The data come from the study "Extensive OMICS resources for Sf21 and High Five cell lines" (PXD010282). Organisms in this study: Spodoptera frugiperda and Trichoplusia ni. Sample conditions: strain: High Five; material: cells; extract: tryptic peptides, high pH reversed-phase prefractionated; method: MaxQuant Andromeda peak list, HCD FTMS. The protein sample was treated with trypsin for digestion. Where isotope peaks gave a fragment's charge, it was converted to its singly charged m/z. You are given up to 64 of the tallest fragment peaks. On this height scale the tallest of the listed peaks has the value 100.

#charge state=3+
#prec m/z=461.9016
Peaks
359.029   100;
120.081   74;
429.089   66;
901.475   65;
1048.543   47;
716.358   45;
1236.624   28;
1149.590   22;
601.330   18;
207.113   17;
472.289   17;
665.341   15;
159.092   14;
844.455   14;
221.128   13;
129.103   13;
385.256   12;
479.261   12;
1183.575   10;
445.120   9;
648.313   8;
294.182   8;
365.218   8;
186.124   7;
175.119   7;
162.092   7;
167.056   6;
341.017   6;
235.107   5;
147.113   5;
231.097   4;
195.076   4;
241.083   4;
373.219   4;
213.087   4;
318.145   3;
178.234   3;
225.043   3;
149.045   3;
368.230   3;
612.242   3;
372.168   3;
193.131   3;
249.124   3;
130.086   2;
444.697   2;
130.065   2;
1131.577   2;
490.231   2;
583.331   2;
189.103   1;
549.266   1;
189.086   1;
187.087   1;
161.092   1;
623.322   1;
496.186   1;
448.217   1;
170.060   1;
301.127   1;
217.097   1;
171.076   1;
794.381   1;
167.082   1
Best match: FSTFGKDESPLR (confidence 0.99)
PTMs: none
Monoisotopic mass: 1382.6830 Da
Mass error: -0.0 ppm
Backbone bonds with an ion: 10 of 11
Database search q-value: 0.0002
Order taken from the database: P10-L11
Interpreted peaks: 175.119 is y1; 385.256 is y3; 193.131 is y3^2+; 472.289 is y4; 601.330 is y5; 716.358 is y6; 844.455 is y7; 901.475 is y8; 1048.543 is y9; 1149.590 is y10; 1236.624 is y11; 235.107 is b2; 368.230 is y3-NH3; 1131.577 is y10-H2O; 217.097 is b2-H2O; 318.145 is b3-H2O; 207.113 is a2; 161.092 is ST-CO internal; 171.076 is ST-H2O internal; 186.124 is GK internal; 189.086 is ST internal; 221.128 is TF-CO internal; 249.124 is TF internal; 448.217 is FGKD internal; 120.081 is immonium F